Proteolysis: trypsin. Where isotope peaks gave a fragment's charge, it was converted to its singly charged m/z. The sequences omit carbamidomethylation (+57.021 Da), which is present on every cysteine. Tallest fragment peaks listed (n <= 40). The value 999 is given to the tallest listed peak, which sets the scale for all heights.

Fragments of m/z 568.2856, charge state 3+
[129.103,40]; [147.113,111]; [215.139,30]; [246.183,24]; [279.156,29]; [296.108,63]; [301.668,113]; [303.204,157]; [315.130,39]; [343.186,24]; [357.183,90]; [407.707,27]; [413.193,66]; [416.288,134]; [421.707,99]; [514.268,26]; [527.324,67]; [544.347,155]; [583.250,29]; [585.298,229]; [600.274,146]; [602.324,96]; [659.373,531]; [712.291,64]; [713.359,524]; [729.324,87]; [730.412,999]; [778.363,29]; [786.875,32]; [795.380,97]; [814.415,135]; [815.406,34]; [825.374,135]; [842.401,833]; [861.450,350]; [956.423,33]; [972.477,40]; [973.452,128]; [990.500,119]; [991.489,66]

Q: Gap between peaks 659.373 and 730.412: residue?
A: That is a gap of 71.039, so it matches alanine (A) (residue mass 71.037).

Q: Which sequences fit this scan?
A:
#1 IERDAQEMADQLGVK (99%)

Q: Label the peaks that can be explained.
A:
147.113  y1
246.183  y2
303.204  y3
416.288  y4
544.347  y5
659.373  y6
730.412  y7
861.450  y8
990.500  y9
795.380  y14(2+)
514.268  b4
585.298  b5
713.359  b6
357.183  b6(2+)
842.401  b7
421.707  b7(2+)
973.452  b8
129.103  y1-H2O
527.324  y5-NH3
972.477  y9-H2O
786.875  y14-NH3(2+)
825.374  b7-NH3
413.193  b7-NH3(2+)
956.423  b8-NH3
215.139  a2
315.130  internal-DAQ